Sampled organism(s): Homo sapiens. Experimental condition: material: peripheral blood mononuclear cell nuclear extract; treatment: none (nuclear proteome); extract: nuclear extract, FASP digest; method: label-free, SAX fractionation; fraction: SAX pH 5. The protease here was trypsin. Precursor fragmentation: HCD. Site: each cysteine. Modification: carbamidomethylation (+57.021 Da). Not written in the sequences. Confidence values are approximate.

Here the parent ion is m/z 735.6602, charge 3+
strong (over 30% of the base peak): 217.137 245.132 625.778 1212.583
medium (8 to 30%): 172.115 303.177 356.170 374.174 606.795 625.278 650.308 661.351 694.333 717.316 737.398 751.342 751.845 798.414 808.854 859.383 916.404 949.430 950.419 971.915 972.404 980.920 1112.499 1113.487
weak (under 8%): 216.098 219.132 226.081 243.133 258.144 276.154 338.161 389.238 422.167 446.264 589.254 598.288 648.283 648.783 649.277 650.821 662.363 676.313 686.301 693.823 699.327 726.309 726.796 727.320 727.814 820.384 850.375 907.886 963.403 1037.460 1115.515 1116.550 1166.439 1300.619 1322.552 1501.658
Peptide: MLENTDN[Deamidated]SSPSTEHSQGLEK
Certainty: 99%
Not ruled out: nothing close
Mods: deamidation on N7
Monoisotopic mass: 2203.9539 Da
Matched intensity: 57%
Bond coverage: 15 of 19
Source protein: Zinc finger CCCH-type antiviral protein 1-like (ZC3HAV1L, Q96H79)
Location: 249-268
Protein's organism: Homo sapiens
Precursor neutral mass: 2203.959 Da
Marked peaks: [(216.10, "int(NT)"), (217.14, "a2"), (243.13, "int(LE)"), (245.13, "b2"), (258.14, "y2-H2O"), (276.15, "y2"), (356.17, "b3-H2O"), (374.17, "b3"), (389.24, "y3"), (446.26, "y4"), (589.25, "b5"), (598.29, "y11-NH3^2+"), (606.80, "y11^2+"), (650.31, "y12^2+"), (661.35, "y6"), (693.82, "y13^2+"), (751.34, "y14^2+"), (751.85, "y14^2+ 13C"), (798.41, "y7"), (808.85, "y15^2+"), (850.38, "y16-H2O^2+"), (859.38, "y16^2+"), (907.89, "y17-NH3^2+"), (916.40, "y17^2+"), (971.92, "y18-H2O^2+"), (972.40, "y18-NH3^2+"), (980.92, "y18^2+"), (1037.46, "y19^2+"), (1115.52, "y10"), (1212.58, "y11"), (1501.66, "y14")]